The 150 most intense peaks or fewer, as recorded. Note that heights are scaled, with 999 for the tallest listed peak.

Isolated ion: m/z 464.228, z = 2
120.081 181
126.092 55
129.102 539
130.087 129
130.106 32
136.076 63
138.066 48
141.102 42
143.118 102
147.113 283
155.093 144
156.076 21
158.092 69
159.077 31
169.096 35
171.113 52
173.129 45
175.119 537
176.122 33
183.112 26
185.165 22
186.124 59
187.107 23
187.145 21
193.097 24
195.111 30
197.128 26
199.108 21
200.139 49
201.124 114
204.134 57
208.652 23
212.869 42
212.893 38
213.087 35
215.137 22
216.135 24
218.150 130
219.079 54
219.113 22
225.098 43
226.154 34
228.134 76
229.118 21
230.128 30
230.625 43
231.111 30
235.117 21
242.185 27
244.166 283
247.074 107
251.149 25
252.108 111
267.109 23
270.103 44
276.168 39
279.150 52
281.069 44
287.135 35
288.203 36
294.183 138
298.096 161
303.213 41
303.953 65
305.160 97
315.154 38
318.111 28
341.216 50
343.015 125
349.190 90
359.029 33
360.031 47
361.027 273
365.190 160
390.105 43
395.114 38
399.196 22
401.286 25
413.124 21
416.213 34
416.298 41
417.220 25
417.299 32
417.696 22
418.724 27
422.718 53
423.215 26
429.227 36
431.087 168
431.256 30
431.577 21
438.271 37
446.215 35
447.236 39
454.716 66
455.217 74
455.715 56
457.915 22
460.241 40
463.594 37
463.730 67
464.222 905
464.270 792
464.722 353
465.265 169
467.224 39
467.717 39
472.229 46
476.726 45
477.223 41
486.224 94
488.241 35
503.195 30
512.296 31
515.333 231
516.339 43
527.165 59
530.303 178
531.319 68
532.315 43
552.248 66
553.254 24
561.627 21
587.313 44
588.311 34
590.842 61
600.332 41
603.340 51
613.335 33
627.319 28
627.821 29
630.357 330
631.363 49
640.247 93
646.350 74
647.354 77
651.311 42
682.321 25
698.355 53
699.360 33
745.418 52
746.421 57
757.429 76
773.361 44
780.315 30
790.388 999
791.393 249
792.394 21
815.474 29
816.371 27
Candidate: HC(+57.02)DNLLR
Reliability: 99%
Modified residues: carbamidomethylation on C2; Monoisotopic mass: 926.4392 Da; Share of listed intensity explained: 26%; Cleavages seen: 6 of 6; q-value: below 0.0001; From protein: Acylglycerol kinase, mitochondrial (AGK, Q53H12); Protein positions: 33-39; Taxon: Homo sapiens; Measured neutral mass: 926.441 Da
Labelled peaks:
| m/z | ion |
|---|---|
| 175.119 | y1 |
| 288.203 | y2 |
| 401.286 | y3 |
| 515.333 | y4 |
| 630.357 | y5 |
| 790.388 | y6 |
| 298.096 | b2 |
| 413.124 | b3 |
| 527.165 | b4 |
| 640.247 | b5 |
| 158.092 | y1-17 |
| 613.335 | y5-17 |
| 773.361 | y6-17 |
| 395.114 | b3-18 |
| 270.103 | a2 |
| 455.217 | parent-18^2 |
| 341.216 | int. NLL |
| 390.105 | int. C(+57.02)DN |
| 503.195 | int. C(+57.02)DNL |
| 176.122 | y1 iso1 |
| 455.715 | parent-18^2 iso1 |
| 516.339 | y4 iso1 |
| 631.363 | y5 iso1 |
| 791.393 | y6 iso1 |
| 792.394 | y6 iso2 |
Probable second peptide in the scan: KGTEVQVDDIKR (3+, m/z 463.26): b2 186.124, y2 303.213, b4 416.213, y3 416.298, y5 646.350, y6 745.418

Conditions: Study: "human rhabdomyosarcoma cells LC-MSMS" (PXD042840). Derived from Homo sapiens. The sample: strain: RD cell line; EV-A71 strain H; material: cells; medium: DMEM with 2% FBS; treatment: EV-A71 infection + Pien Tze Huang; dose: 20 µg/mL Pien Tze Huang; MOI 0.01; time: 24 h. Digestion was done with trypsin. Tandem mass spectra were obtained on Q Exactive HF by means of HCD fragmentation.